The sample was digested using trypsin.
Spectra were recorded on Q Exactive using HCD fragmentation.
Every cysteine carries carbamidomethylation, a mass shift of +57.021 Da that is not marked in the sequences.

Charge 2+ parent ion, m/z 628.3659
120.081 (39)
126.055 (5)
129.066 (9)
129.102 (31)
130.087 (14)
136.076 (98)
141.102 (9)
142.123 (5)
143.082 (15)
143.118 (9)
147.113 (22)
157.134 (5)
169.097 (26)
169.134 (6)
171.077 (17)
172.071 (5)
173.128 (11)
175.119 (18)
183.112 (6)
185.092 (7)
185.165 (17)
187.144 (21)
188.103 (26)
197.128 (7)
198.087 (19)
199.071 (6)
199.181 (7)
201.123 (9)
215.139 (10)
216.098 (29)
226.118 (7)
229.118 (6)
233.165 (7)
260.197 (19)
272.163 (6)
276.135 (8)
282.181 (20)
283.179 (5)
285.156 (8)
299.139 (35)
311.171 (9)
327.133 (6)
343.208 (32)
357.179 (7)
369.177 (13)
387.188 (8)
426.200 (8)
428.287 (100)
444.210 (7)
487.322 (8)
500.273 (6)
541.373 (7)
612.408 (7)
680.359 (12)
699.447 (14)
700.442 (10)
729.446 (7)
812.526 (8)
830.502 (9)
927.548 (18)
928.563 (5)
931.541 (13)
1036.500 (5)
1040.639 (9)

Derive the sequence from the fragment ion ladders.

Neutral mass 1254.717 Da (precursor m/z 628.3659, 2+).

y series, read from the C-terminus, beginning at water plus a proton (19.018):
y1 147.113: +128.095 = K
y2 260.197: +113.084 = L/I
y4 428.287: +168.090 = possibly A + P (order not shown)
y5 541.373: +113.086 = L/I
y6 612.408: +71.035 = A
y7 699.447: +87.039 = S
y8 812.526: +113.079 = L/I
y9 927.548: +115.022 = D
y10 1040.639: +113.091 = L/I
MH+ exceeds the last y ion by 215.09, corresponding to possibly N + T, or Q + S (order not shown)

b series read N-terminus first; origin at a proton (1.007):
b2 216.098: +215.091 = possibly N + T, or Q + S (order not shown)
b4 444.210: +228.112 = possibly D + L/I, or E + V, or M + P (order not shown)

The steps fix <gap 215.091>LDLSAL<gap 168.090>LK, where a mass stands for residues that they leave open. L is written for L/I.

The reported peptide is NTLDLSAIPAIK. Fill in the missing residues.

- NT: calculated 215.091, observed 215.091
- PA: calculated 168.090, observed 168.090
Its calculated mass is 1254.718 Da, and the precursor gives 1254.717.

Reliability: 0.99
Peaks accounted for: y1 147.113, y2 260.197, y4 428.287, y5 541.373, y6 612.408, y7 699.447, y8 812.526, y9 927.548, y10 1040.639, b2 216.098, b4 444.210, y1-H2O 129.102, y1-NH3 130.087, b2-H2O 198.087, b2-NH3 199.071, b3-H2O 311.171, b4-H2O 426.200, a2 188.103, int LSA 272.163, int AIP 282.181, int DLSA 387.188
Looks chimeric with: YYTTIENLIK/2 at m/z 629.34, with b2 327.133, y4 487.322, y6 729.446, y7 830.502, y8 931.541